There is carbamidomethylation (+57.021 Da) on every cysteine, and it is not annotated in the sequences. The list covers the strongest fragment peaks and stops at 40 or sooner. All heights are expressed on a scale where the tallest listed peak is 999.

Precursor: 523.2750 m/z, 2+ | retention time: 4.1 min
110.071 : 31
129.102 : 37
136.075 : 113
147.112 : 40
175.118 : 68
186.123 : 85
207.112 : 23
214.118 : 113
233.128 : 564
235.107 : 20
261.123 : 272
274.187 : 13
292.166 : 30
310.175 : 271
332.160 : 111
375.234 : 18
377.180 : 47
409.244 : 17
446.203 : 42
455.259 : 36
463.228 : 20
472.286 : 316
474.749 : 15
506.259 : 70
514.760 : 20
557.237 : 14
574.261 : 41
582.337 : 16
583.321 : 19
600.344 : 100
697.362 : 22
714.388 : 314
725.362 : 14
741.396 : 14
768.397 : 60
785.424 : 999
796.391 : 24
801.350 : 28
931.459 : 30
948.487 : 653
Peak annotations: 136.075 imm Y, 175.118 y1, 207.112 internal-YA-28, 233.128 a2, 235.107 internal-YA, 261.123 b2, 274.187 y2, 292.166 y5-17(2+), 332.160 b3, 375.234 y3, 446.203 b4, 455.259 y4-17, 472.286 y4, 474.749 y8(2+), 514.760 prec-17(2+), 557.237 b5-17, 574.261 b5, 582.337 y5-18, 583.321 y5-17, 600.344 y5, 697.362 y6-17, 714.388 y6, 768.397 y7-17, 785.424 y7, 931.459 y8-17, 948.487 y8
Interpretation: PYANQPTVR
ID confidence: 99%
PTMs: none; Chemical formula: C46H72N14O14; Precursor error: +0.2 ppm; Share of listed intensity explained: 83%; Bond coverage: 8 of 8; Measured neutral mass: 1044.535 Da

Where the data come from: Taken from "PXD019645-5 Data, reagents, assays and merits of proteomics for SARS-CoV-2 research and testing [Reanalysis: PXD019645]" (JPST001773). Cell lysate digested and fractionated offline (about 48 fractions); fractions analysed by LC-MS/MS on an Orbitrap Fusion Lumos, processed with MaxQuant. Digestion was done with trypsin. Mass spectrometer: Orbitrap Fusion Lumos.